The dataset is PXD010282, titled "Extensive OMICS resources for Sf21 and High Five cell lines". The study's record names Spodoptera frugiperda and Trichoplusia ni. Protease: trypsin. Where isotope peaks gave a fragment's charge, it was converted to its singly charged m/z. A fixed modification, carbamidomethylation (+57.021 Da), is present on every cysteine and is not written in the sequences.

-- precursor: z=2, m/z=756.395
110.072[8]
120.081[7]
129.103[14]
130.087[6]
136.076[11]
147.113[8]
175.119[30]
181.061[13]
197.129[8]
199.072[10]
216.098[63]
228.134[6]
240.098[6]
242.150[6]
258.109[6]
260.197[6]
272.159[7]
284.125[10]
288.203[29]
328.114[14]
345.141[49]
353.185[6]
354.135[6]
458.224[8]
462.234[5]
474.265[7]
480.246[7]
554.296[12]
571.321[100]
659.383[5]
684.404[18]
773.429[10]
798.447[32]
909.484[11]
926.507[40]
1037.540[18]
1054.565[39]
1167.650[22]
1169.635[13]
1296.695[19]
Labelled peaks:
| m/z | ion |
|---|---|
| 175.119 | y1 +R |
| 288.203 | y2 +L |
| 474.265 | y4 +GE |
| 571.321 | y5 +P |
| 684.404 | y6 +L |
| 798.447 | y7 +N |
| 926.507 | y8 +Q |
| 1054.565 | y9 +Q |
| 1167.650 | y10 +L |
| 1296.695 | y11 +E |
| 216.098 | b2 +SQ |
| 345.141 | b3 +E |
| 458.224 | b4 +L |
| 554.296 | y5-NH3 |
| 909.484 | y8-NH3 |
| 1037.540 | y9-NH3 |
| 199.072 | b2-NH3 |
| 328.114 | b3-NH3 |
| 228.134 | int NL |
| 240.098 | int QE-H2O |
| 242.150 | int LQ |
| 258.109 | int QE |
| 284.125 | int PGE |
First choice: SQELQQNLPGELR, probability 0.99
Chemical formula: C63H106N20O23; Monoisotopic mass: 1510.7740 Da; Explained intensity: 80%; Bonds covered: 10 of 12; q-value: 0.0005; Observed mass: 1510.775 Da; Order not shown by the fragments: S1-Q2, G10-E11